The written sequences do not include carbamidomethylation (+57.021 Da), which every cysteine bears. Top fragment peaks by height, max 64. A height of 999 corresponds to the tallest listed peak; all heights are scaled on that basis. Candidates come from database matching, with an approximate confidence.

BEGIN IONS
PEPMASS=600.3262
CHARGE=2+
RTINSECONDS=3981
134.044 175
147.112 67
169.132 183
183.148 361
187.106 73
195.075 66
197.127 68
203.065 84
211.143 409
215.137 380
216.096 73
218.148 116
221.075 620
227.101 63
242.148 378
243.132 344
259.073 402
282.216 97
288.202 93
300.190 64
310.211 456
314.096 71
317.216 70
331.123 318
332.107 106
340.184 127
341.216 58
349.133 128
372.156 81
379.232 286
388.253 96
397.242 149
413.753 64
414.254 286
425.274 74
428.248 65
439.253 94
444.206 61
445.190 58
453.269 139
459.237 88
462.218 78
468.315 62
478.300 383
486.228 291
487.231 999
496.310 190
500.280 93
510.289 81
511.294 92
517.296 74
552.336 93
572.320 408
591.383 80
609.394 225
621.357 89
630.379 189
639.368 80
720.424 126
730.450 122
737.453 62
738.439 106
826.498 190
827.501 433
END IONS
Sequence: LEPIVSVLQSD - 99%
PTMs: none
Mass error: -5.6 ppm
Bonds covered: 9 of 10
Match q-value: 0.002
Termini: one end was not made by the enzyme
Order taken from the database: L1-E2
Ions assigned:
134.044 y1
221.075 y2
349.133 y3
462.218 y4
243.132 b2
340.184 b3
453.269 b4
552.336 b5
639.368 b6
738.439 b7
203.065 y2-18
331.123 y3-18
332.107 y3-17
444.206 y4-18
445.190 y4-17
621.357 b6-18
720.424 b7-18
215.137 a2
425.274 a4
300.190 int. IVS
310.211 int. PIV
341.216 int. VLQ
397.242 int. PIVS
428.248 int. SVLQ
439.253 int. EPIV
496.310 int. PIVSV
609.394 int. PIVSVL

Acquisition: The protease here was trypsin. Instrument and fragmentation method: Orbitrap Fusion Lumos, HCD.